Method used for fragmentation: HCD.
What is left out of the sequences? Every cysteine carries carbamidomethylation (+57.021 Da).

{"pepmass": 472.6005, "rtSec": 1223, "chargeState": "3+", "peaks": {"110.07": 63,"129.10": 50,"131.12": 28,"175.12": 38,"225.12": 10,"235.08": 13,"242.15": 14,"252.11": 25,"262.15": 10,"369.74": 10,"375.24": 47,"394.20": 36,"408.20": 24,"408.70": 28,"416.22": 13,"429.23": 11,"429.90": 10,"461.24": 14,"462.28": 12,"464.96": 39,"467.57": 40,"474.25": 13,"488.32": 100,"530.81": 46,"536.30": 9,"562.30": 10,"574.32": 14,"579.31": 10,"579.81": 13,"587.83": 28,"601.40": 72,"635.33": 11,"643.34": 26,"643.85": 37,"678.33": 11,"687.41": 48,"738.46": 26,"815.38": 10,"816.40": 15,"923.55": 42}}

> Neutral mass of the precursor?
The m/z less the proton mass (1.00728), all multiplied by 3, is 1414.780 Da.

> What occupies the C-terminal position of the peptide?
Arginine (R)

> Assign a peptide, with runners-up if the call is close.
LQNHGQHLILSR
Conf.: 99%

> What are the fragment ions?
y1 +R 175.12, y2 +S 262.15, y3 +L 375.24, y4 +I 488.32, y5 +L 601.40, y6 +H 738.46, y6 2+ 369.74, y8 +GQ 923.55, y8 2+ 462.28, y9 2+ +H 530.81, y10 2+ +N 587.83, b2 +LQ 242.15, b6 678.33, b7 2+ +H 408.20, y10-NH3 2+ 579.31, y11-NH3 2+ 643.34, b2-NH3 225.12, int NH 252.11, Imm-H 110.07, y10-NH3 2+ iso1 579.81, y11-NH3 2+ iso1 643.85

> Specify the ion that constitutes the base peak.
Ion y4 is the peak at m/z 488.32: the last 4 residues (ILSR), charge 1+.

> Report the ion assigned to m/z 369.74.
What appears at m/z 369.74 is y6 2+, namely the last 6 residues (HLILSR), charge 2+.

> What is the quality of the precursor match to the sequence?
The calculated m/z comes out at 472.6004, for an error of +0.2 ppm.